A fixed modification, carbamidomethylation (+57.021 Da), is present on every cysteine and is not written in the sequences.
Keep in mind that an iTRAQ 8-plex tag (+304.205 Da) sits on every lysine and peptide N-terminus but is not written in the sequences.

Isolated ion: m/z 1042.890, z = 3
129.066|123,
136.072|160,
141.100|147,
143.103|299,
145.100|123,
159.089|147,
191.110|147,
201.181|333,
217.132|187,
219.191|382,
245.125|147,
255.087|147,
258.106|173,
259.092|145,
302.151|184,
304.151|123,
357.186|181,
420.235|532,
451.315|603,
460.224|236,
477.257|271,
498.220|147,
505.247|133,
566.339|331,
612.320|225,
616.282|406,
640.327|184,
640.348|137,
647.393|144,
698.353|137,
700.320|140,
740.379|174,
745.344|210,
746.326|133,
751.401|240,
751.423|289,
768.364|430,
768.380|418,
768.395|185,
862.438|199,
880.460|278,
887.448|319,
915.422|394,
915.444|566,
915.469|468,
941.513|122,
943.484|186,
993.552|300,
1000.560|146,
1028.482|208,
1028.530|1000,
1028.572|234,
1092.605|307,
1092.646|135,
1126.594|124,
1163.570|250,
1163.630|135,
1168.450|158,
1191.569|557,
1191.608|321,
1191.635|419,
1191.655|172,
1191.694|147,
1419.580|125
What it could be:
- DGYQFLYPFGWQEVVIEGQDK: 99%
Mods: only the fixed ones; Molecular formula: C133[13C]14H212N32[15N]2O41; Share of listed intensity explained: 45%; Cleavages seen: 14 of 20; Source protein: PsbP C-terminal domain-containing protein (Ahy_A04g017221, A0A445DAB3); Location: 99-119
Peak assignments:
mz,ion
1028.530,b6
451.315,y1
915.444,b5
420.235,b1
768.380,b4
616.282,int PFGWQ
566.339,y2
1191.608,b7
887.448,a5
1092.605,y7
993.552,y6
751.423,y4
880.460,y5
477.257,b2
612.320,a3
862.438,y5-H2O
640.327,b3
740.379,a4
136.072,imm. Y
1191.694,y8
159.089,imm. W

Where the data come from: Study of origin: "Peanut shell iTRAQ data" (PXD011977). Sample source (organism): Arachis hypogaea. Proteins were digested with trypsin. Mass spectrometer: TripleTOF 5600.